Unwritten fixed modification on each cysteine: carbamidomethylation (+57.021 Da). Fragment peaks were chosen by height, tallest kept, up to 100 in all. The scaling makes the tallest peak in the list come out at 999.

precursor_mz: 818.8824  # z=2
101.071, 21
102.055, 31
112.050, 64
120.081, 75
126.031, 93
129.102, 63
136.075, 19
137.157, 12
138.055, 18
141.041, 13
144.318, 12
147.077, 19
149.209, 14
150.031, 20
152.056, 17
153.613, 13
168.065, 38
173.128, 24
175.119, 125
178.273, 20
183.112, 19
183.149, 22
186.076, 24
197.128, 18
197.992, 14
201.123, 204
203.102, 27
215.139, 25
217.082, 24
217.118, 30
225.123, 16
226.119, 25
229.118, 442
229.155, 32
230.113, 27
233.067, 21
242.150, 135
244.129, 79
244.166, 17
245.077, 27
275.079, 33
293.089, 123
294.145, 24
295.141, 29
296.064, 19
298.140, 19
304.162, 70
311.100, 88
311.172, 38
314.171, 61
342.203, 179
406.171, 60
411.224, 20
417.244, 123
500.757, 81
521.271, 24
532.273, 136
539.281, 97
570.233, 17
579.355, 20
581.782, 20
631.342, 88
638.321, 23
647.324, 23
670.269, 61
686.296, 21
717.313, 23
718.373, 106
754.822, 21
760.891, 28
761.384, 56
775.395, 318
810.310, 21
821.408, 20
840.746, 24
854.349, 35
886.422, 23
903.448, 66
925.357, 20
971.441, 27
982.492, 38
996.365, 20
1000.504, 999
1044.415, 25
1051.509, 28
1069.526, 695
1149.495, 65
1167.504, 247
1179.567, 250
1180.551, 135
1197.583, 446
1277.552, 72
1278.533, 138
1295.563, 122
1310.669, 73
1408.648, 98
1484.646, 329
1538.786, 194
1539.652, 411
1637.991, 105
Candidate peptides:
#1 DLLQS(+79.97)PQGSVDLER | 0.99
Mods: phosphorylation on S5 | Calculated mass: 1635.7505 Da | Neutral mass: 1635.750 Da
Marked peaks: imm. Q 101.071, imm. E 102.055, y1+ 175.119, a2+ 201.123, int. PQ 226.119, b2+ 229.118, int. LQ 242.150, int. GSV 244.129, int. QS(+79.97) 296.064, y2+ 304.162, b3+ 342.203, y3+ 417.244, y9++ 500.757, y4+ 532.273, b5-H3PO4+ 539.281, y5+ 631.342, y6+ 718.373, y7+ 775.395, b8-H3PO4+ 821.408, y8-NH3+ 886.422, y8+ 903.448, y9-H2O+ 982.492, y9+ 1000.504, y10-H3PO4+ 1069.526, y10-H2O+ 1149.495, y10+ 1167.504, y11-H3PO4+ 1197.583, y11-H2O+ 1277.552, y11-NH3+ 1278.533, y11+ 1295.563, y12-H3PO4+ 1310.669, y12+ 1408.648

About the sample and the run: Material from Exaiptasia diaphana was analysed. Protein digestion was performed with trypsin. Multiply charged fragments may be listed at their singly charged m/z, since the data were charge-deconvoluted.